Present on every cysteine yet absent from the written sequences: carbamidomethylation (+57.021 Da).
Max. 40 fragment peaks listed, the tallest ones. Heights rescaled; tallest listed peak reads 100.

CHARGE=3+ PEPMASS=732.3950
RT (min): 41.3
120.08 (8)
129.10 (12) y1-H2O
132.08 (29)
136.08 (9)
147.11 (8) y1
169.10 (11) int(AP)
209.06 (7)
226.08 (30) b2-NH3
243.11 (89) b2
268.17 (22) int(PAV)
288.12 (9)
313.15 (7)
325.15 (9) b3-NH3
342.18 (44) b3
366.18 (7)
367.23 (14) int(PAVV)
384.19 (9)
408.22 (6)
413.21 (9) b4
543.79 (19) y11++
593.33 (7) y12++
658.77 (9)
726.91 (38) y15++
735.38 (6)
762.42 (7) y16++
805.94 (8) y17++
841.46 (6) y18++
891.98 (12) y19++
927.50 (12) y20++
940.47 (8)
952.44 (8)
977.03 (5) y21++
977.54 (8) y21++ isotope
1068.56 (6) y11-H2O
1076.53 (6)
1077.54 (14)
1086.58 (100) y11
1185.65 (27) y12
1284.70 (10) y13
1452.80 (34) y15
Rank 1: NQVATASAPAVVPSGD(me)KIGEAAK, probability 0.35; alternatively NQVATASAPAVVPSGDKIGE(me)AAK, probability 0.30; alternatively NQVATASAPAVVPSGDK(me)IGEAAK, probability 0.15; alternatively another sequence or form, probability 0.20
Too few site-determining ions to place the modification firmly.
Neutral mass: 2194.163 Da

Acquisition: Proteolytic enzyme: trypsin. Fragmented by HCD.